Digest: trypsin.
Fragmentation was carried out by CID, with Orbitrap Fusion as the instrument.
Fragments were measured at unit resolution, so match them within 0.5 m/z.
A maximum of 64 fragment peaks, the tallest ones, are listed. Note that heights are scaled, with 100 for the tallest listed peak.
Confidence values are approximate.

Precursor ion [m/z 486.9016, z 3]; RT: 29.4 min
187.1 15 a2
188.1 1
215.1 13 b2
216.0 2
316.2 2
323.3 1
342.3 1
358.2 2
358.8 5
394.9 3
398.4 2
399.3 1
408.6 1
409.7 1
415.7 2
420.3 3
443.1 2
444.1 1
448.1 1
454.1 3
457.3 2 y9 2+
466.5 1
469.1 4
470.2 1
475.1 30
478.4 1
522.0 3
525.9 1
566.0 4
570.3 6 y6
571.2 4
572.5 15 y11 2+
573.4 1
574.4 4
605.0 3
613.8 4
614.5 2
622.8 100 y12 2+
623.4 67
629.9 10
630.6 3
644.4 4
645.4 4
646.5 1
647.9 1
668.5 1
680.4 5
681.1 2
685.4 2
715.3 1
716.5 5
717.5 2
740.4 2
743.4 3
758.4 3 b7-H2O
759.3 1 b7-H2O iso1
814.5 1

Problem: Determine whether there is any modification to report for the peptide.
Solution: None.

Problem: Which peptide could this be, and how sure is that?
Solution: DVTTEETIGDGGHK
Confidence: confident

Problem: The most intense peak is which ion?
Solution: The ion y12 2+ accounts for m/z 622.8: the last 12 residues (TTEETIGDGGHK), charge 2+.

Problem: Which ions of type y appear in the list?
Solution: y6, y9, y11 and y12.

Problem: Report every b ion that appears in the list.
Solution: b2.

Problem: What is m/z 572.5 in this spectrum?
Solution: For m/z 572.5, the assignment is y11 2+: the last 11 residues (TEETIGDGGHK), charge 2+.